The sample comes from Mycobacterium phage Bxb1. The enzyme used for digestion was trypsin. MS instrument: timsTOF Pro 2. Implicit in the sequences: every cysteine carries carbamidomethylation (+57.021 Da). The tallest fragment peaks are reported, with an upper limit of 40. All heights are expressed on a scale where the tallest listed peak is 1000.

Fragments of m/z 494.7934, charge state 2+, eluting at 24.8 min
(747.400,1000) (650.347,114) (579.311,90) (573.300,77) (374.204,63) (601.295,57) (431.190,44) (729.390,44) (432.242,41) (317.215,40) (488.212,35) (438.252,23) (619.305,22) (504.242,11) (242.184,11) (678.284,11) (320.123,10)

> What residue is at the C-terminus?
Lysine, i.e. K.

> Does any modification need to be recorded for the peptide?
No, none.

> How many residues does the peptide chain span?
A total of 9 residues.

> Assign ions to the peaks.
242.184: b(2)
317.215: y(3)
320.123: internal FDG
374.204: y(7)^2
431.190: internal PAFD
432.242: y(4)
438.252: y(8)^2
488.212: internal PAFDG
579.311: y(5)
601.295: internal PAFDGL
650.347: y(6)
729.390: b(7)
747.400: y(7)

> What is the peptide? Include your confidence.
LKPAFDGLK, 99%

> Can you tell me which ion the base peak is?
At m/z 747.400: y(7), corresponding to the last 7 residues (PAFDGLK), charge 1+.

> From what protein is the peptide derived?
Tapemeasure protein (22, Q9B099), residues 154 to 162.

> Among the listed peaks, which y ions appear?
y3, y4, y5, y6, y7 and y8.

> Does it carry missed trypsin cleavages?
None.